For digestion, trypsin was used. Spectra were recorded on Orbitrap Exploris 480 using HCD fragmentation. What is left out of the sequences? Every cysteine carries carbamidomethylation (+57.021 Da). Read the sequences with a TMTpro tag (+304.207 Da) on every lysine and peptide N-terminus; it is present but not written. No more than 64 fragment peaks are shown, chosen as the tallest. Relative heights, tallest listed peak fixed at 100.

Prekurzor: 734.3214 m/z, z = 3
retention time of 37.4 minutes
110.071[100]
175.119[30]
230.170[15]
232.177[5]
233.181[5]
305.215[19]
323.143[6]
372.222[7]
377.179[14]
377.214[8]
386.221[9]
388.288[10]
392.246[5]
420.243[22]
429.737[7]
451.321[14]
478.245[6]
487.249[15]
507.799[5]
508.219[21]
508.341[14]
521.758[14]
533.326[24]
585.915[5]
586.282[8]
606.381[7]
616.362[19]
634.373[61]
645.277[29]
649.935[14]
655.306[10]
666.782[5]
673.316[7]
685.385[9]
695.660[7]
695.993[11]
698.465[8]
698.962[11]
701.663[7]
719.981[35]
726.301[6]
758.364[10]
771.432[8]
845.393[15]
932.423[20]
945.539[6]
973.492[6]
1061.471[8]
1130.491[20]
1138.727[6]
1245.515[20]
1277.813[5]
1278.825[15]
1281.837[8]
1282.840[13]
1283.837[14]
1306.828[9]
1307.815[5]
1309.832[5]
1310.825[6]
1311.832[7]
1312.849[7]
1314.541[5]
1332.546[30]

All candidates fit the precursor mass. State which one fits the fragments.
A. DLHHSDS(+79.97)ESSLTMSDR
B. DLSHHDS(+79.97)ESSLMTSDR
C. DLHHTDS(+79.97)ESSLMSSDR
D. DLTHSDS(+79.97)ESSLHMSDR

Choice D (DLTHSDS(+79.97)ESSLHMSDR). The b and y ion matches total 5 for A, 4 for B, 4 for C and 17 for D.

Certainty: 0.99
Ion assignments: imm. H at 110.071; y1 at 175.119; tag ion at 305.215; y5^2 at 323.143; y3 at 377.179; b4-18^2 at 377.214; b4^2 at 386.221; a1 at 392.246; b1 at 420.243; b5^2 at 429.737; b6-18^2 at 478.245; b6^2 at 487.249; y4 at 508.219; b7-98^2 at 521.758; b2 at 533.326; b8-98^2 at 586.282; a3 at 606.381; b3-18 at 616.362; b3 at 634.373; y5 at 645.277; y12-98^2 at 666.782; b10-98^2 at 673.316; prec-98^3 at 701.663; y6 at 758.364; b4 at 771.432; y7 at 845.393; y8 at 932.423; b6 at 973.492; y9 at 1061.471; y10-98 at 1130.491; y11-98 at 1245.515; y12-98 at 1332.546